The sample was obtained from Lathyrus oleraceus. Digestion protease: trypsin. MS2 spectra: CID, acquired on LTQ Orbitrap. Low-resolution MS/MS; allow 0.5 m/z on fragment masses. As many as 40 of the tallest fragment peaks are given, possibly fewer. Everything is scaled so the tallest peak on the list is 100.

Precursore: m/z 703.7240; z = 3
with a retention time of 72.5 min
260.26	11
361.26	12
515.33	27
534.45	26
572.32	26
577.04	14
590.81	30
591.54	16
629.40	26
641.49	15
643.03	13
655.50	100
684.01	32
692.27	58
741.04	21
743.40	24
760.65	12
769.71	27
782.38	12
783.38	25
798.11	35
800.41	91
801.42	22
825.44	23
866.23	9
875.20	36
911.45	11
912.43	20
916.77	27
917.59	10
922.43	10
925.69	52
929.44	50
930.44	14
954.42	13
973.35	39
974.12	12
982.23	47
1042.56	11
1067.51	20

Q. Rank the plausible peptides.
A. VIKEAQGVEIIEGNGGPGTIK
Probability: 0.99
Next best: none

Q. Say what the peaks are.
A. 260.26 y2, 361.26 y3, 515.33 y5, 534.45 b10++, 572.32 y6, 590.81 b11++, 629.40 y7, 643.03 y13++, 655.50 b12++, 684.01 b13++, 692.27 y14++, 741.04 b14++, 743.40 y8, 769.71 b15++, 782.38 y9-H2O, 783.38 y9-NH3, 798.11 b16++, 800.41 y9, 801.42 y9 M+1, 825.44 b8, 875.20 b18++, 911.45 y10-H2O, 912.43 y10-NH3, 925.69 b19++, 929.44 y10, 930.44 y10 M+1, 954.42 b9, 982.23 b20++, 1042.56 y11, 1067.51 b10

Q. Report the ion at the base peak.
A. The peak at m/z 655.50 belongs to b12++, i.e. the first 12 residues (VIKEAQGVEIIE), charge 2+.